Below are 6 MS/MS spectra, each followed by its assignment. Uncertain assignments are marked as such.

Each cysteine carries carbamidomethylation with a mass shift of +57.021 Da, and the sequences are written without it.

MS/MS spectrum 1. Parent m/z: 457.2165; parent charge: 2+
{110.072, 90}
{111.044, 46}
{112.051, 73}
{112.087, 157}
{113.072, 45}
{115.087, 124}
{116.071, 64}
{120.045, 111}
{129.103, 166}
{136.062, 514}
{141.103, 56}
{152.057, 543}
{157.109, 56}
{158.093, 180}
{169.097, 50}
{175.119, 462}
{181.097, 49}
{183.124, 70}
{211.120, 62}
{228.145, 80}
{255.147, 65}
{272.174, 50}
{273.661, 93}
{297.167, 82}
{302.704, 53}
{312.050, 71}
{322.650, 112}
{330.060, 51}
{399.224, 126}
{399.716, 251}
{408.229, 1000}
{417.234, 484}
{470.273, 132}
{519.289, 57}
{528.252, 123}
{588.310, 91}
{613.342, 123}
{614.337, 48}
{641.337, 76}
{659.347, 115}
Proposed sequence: RAS[+79.9663]SSGLR - confident, 99%
Identified fragments: imm. R-NH3 at 112.09, y1-H2O+ at 157.11, y1-NH3+ at 158.09, y1+ at 175.12, b2-NH3+ at 211.12, b2+ at 228.15, b3-H3PO4+ at 297.17, p-H3PO4++ at 408.23, y5+ at 519.29, b6-H3PO4+ at 528.25, y6-H3PO4+ at 588.31, b7-H3PO4+ at 641.34, y7-H3PO4+ at 659.35

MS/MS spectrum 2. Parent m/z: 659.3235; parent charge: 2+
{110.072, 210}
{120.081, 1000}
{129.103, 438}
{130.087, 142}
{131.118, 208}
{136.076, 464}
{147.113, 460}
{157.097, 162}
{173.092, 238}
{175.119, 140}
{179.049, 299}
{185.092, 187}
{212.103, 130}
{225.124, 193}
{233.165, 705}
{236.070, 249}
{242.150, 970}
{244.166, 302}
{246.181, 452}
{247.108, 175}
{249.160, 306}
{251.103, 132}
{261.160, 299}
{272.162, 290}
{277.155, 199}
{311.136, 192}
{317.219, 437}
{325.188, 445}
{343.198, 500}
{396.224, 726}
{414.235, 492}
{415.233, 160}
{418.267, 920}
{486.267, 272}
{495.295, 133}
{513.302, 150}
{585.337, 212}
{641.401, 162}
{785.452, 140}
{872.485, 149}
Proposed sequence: YTVYLIETCR - possible, 60%; else something unlisted - possible, 40%
Identified fragments: imm. Y at 136.08, y1+ at 175.12, b2-H2O+ at 247.11

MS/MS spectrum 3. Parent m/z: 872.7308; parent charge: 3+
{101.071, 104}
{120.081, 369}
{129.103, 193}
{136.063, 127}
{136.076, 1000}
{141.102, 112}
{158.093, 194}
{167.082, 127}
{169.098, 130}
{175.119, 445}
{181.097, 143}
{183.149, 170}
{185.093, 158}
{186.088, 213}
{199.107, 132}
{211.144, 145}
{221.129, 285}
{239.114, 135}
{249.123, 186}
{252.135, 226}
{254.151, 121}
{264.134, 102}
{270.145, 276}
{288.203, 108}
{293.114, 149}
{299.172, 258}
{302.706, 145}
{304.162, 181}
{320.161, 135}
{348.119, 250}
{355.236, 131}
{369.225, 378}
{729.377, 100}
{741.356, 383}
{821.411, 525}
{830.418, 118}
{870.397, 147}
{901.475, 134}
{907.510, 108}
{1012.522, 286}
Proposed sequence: DSYEPTAIPSPPRPWT[+79.9663]PNPEER - likely, 80%; else DSYEPTAIPS[+79.9663]PPRPWTPNPEER - unlikely, 5%
The site of the modification is ambiguous.
Identified fragments for the leading candidate: imm. Y at 136.08, y1-NH3+ at 158.09, internal PS-H2O at 167.08, y1+ at 175.12, internal PT-H2O at 181.10, internal IP-CO at 183.15, internal PS at 185.09, internal PT at 199.11, internal IP at 211.14, internal PTA-H2O at 252.14, internal PTA at 270.15, internal YE at 293.11, y2+ at 304.16, b3-H2O+ at 348.12, y12-H3PO4++ at 729.38, y6+ at 741.36, y14-H3PO4++ at 821.41, y14++ at 870.40, y18-H3PO4++ at 1012.52

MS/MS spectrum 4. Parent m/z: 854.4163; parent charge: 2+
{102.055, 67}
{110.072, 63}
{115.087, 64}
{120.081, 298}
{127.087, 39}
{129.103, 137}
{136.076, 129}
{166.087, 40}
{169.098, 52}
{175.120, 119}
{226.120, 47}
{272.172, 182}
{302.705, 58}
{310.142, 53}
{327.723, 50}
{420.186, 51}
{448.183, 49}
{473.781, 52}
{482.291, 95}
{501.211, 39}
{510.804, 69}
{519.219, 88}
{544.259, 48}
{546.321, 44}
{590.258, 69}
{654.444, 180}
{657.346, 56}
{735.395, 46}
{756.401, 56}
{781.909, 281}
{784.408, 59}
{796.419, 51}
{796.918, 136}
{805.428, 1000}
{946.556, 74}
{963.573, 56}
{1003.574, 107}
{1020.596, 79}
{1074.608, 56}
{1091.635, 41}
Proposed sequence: AS[+79.9663]GSYAAGPPDILRPR - probable, 85%; else ASGS[+79.9663]YAAGPPDILRPR - unlikely, 10%
The site of the modification is ambiguous.
Identified fragments for the leading candidate: imm. Y at 136.08, y1+ at 175.12, internal AGP at 226.12, y2+ at 272.17, internal PPD at 310.14, b5-H3PO4+ at 448.18, y8-NH3++ at 473.78, y8++ at 482.29, y9++ at 510.80, b6-H3PO4+ at 519.22, y10++ at 546.32, b7-H3PO4+ at 590.26, y5+ at 654.44, y14++ at 735.40, p-H3PO4++ at 805.43, y8-NH3+ at 946.56, y8+ at 963.57, y9-NH3+ at 1003.57, y9+ at 1020.60, y10-NH3+ at 1074.61, y10+ at 1091.64

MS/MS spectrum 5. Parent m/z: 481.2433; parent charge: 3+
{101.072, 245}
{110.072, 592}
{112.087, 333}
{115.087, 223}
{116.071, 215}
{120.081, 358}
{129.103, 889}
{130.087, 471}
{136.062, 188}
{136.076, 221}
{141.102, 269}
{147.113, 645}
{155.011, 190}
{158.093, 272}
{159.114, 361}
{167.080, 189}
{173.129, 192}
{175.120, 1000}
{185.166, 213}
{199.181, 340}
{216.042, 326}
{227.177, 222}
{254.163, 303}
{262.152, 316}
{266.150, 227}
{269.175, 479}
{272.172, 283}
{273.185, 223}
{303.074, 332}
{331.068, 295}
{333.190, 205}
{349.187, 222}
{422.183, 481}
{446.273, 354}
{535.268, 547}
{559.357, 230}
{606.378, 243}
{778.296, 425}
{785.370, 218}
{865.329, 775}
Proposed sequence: RSSASS[+79.9663]VQILASR - possible, 50%; else RSSAS[+79.9663]SVQILASR - unlikely, 25%; else RSS[+79.9663]ASSVQILASR - unlikely, 5%; else RS[+79.9663]SASSVQILASR - unlikely, 5%
The site of the modification is ambiguous.
Identified fragments for the leading candidate: imm. Q at 101.07, imm. R-NH3 at 112.09, y1-NH3+ at 158.09, y1+ at 175.12, y2+ at 262.15, y3+ at 333.19, y4+ at 446.27, y5+ at 559.36

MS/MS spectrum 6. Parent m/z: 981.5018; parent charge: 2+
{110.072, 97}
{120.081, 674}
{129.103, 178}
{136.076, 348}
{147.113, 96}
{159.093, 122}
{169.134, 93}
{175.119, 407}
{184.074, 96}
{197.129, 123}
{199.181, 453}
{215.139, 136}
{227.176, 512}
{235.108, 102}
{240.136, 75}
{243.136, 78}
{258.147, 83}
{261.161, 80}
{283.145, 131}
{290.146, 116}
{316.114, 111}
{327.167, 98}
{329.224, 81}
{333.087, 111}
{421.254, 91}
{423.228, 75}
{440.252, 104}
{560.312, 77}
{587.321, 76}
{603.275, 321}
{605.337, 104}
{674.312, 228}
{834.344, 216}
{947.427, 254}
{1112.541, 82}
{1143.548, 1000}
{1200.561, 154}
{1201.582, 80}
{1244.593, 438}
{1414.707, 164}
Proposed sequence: LLFSSGITPVLCAPSEDR - confident, 99%
Identified fragments: imm. F at 120.08, internal PV-CO at 169.13, y1+ at 175.12, internal PV at 197.13, a2+ at 199.18, internal IT at 215.14, b2+ at 227.18, internal FS at 235.11, internal SGI-H2O at 240.14, internal SGI at 258.15, internal LF at 261.16, y2+ at 290.15, b6-H2O+ at 587.32, y5+ at 603.28, b6+ at 605.34, y6+ at 674.31, y7+ at 834.34, y8+ at 947.43, y10+ at 1143.55, y11+ at 1244.59, y13+ at 1414.71

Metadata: In terms of species, the sample is from Neurospora crassa. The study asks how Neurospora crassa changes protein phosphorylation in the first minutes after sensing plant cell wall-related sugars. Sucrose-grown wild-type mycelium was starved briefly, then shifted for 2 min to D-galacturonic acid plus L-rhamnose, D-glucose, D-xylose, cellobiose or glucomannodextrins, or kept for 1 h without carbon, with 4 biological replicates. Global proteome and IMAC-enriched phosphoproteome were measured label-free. Proteins were subjected to digestion with trypsin. What were the spectra measured on? Q Exactive.